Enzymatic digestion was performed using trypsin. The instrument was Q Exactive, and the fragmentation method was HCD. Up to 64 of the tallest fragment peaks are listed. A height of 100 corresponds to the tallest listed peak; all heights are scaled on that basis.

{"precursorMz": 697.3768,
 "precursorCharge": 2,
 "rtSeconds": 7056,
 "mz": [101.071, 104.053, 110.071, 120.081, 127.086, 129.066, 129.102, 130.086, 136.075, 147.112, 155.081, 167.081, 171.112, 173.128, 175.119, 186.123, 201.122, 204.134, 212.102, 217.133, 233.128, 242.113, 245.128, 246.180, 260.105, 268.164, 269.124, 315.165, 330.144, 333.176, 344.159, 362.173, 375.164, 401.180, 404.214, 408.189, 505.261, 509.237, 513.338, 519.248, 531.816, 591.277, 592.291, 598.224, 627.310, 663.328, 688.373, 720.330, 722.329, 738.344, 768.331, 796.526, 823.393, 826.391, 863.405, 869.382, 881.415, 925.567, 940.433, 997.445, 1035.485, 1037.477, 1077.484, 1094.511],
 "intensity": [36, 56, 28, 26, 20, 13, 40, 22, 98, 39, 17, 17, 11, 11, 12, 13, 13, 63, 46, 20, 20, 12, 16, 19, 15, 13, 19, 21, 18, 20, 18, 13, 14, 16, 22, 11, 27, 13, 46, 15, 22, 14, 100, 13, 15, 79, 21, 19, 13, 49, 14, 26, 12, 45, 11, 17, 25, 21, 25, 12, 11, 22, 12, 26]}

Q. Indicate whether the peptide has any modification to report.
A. Modifications to report: none.

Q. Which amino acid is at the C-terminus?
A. That is lysine (K).

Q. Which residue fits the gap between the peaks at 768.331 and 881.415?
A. The spacing comes out at 113.084. That corresponds to leucine or isoleucine (L/I), residue mass 113.084.

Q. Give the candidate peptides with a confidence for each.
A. EMAHEGLLPGLVK
Chance of being right: 0.99

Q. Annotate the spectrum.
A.
147.112 y1
246.180 y2
513.338 y5
796.526 y8
925.567 y9
531.816 y10 2+
598.224 b5
768.331 b7
881.415 b8
1035.485 b10
129.102 y1-H2O
130.086 y1-NH3
863.405 b8-H2O
509.237 b10-H2O 2+
688.373 parent-H2O 2+
268.164 int(LPG)
104.053 imm(M)
110.071 imm(H)
Looks chimeric with: FPYTTQMQGPNYASTAEGK (3+), giving y2 204.134, b2 245.128, y3 333.176, y4 404.214, b3 408.189, y5 505.261, y6 592.291, y7 663.328, b6 738.344, y8 826.391, b7 869.382, y9 940.433, b8 997.445, y11 1094.511